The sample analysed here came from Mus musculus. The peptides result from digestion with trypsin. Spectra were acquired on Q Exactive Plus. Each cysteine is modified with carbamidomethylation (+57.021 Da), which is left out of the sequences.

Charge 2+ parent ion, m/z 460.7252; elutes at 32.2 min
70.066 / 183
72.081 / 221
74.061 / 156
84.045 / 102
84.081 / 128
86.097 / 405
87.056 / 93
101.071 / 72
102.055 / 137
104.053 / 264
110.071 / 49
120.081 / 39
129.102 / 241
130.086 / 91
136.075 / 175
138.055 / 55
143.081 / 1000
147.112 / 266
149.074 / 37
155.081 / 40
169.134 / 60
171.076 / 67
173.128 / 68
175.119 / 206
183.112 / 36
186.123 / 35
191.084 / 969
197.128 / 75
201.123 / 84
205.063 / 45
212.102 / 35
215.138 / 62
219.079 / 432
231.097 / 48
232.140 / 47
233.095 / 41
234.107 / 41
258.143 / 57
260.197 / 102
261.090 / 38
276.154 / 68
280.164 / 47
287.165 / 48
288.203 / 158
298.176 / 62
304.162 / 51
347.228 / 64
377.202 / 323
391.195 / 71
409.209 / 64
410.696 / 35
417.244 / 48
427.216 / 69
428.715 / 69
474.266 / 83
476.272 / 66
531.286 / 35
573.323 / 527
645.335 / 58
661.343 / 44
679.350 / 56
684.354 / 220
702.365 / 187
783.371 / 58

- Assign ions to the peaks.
  147.112: y1
276.154: y2
377.202: y3
476.272: y4
573.323: y5
287.165: y5 2+
702.365: y6
219.079: b2
129.102: y1-H2O
130.086: y1-NH3
258.143: y2-H2O
684.354: y6-H2O
191.084: a2
169.134: int. PV-CO
173.128: int. VT-CO
183.112: int. VT-H2O
197.128: int. PV
201.123: int. VT
231.097: int. TE
233.095: int. ME-CO
261.090: int. ME
280.164: int. PVT-H2O
298.176: int. PVT
427.216: int. EPVT
70.066: imm P
72.081: imm V
74.061: imm T
84.045: imm E-H2O
84.081: imm K-NH3
102.055: imm E
104.053: imm M

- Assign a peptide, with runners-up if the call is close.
  SMEPVTEK [confident, 99%]

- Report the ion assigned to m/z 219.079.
  The annotation at m/z 219.079 is b2, which stands for the first 2 residues (SM), charge 1+.

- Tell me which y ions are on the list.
  y1, y2, y3, y4, y5 and y6.

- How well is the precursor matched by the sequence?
  Theoretical m/z 460.7233; mass error +4.1 ppm.